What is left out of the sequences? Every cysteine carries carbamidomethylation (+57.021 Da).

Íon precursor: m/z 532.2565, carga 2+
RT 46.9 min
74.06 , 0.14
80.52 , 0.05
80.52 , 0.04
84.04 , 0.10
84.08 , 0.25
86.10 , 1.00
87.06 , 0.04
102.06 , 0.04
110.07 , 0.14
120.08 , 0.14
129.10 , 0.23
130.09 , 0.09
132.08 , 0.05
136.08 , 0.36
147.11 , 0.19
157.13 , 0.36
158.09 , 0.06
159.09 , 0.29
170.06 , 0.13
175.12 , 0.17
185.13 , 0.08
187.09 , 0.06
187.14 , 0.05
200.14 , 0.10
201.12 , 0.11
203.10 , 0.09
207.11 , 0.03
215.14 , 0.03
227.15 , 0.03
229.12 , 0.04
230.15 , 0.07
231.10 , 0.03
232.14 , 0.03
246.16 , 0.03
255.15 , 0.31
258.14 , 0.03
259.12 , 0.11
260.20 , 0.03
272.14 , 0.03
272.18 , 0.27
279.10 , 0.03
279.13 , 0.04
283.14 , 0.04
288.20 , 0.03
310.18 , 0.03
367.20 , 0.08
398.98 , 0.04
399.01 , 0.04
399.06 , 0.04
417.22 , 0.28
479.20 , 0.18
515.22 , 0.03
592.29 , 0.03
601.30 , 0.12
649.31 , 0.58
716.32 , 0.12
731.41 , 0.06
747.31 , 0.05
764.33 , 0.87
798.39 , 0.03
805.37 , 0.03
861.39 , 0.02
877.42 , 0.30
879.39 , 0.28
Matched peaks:
175.12: y1
232.14: y2
479.20: y4
592.29: y5
649.31: y6
764.33: y7
877.42: y8
158.09: y1-NH3
231.10: y4-H2O++
747.31: y7-NH3
272.18: a2
201.12: int. LS
229.12: int. LD
258.14: int. GLS
86.10: immonium L/I
159.09: immonium W
Match: WLDGLSCGR 90%
Formula: C45H70N14O14S | Monoisotopic mass: 1062.4917 Da | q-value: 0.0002 | Measured neutral mass: 1062.498 Da | Order taken from the database: S6-C7

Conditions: Source species: Schistosoma mansoni. The sample: material: esophageal fragment; time: adult, 45 days after mouse infection. The proteins underwent trypsin digestion.